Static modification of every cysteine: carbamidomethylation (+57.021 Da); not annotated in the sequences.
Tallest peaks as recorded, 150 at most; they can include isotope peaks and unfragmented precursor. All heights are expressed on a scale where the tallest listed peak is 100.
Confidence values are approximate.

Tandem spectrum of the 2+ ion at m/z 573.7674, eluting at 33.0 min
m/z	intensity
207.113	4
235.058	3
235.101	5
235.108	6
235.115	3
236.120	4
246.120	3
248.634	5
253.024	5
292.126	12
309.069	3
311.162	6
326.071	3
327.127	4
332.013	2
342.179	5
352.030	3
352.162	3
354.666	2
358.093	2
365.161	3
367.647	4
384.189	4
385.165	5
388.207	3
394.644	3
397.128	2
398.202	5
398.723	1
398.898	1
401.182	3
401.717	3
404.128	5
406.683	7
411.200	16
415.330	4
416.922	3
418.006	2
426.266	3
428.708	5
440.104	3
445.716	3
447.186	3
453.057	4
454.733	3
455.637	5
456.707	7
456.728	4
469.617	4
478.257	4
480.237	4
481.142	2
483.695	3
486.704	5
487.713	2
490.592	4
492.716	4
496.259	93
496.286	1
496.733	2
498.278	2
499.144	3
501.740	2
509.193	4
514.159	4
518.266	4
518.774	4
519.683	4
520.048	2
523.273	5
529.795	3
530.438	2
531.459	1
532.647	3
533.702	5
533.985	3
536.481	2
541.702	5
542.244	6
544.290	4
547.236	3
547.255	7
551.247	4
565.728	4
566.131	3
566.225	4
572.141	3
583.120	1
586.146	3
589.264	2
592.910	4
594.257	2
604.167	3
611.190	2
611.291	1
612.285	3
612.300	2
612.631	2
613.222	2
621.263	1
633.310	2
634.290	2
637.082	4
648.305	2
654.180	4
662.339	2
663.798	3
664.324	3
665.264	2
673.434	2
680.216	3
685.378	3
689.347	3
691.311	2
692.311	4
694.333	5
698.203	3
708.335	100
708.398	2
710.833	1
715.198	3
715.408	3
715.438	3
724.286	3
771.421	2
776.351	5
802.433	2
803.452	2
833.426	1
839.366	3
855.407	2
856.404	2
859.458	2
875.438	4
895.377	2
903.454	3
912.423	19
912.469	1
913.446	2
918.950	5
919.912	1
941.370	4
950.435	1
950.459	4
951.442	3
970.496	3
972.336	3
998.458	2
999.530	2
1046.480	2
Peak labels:
y4 496.259
y5 +D 611.291
y6 +P 708.335
y7 +F 855.407
y8 +G 912.423
b2 +SF 235.108
b3 +G 292.126
b9^2 486.704
y5-NH3 594.257
y6-NH3 691.311
a2 207.113
int(PH) 235.115
int(FGF) 352.162
Likeliest peptide: SFGFPDPHSR
Match confidence: very likely
Other candidates: nothing close
Modifications: none | Molecular formula: C52H71N15O15 | Calculated monoisotopic mass: 1145.5254 Da | Intensity explained: 36% | Protein: Hyaluronan and proteoglycan link protein 3 (HAPLN3, A5PK97) | Precursor neutral mass: 1145.520 Da

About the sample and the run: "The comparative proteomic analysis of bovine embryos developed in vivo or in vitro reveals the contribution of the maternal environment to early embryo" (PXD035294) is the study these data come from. The sample was prepared from Bos taurus. The sample: material: pool of 4 embryos; time: 4-6 cell stage. The digest was prepared with trypsin. Source instrument: timsTOF.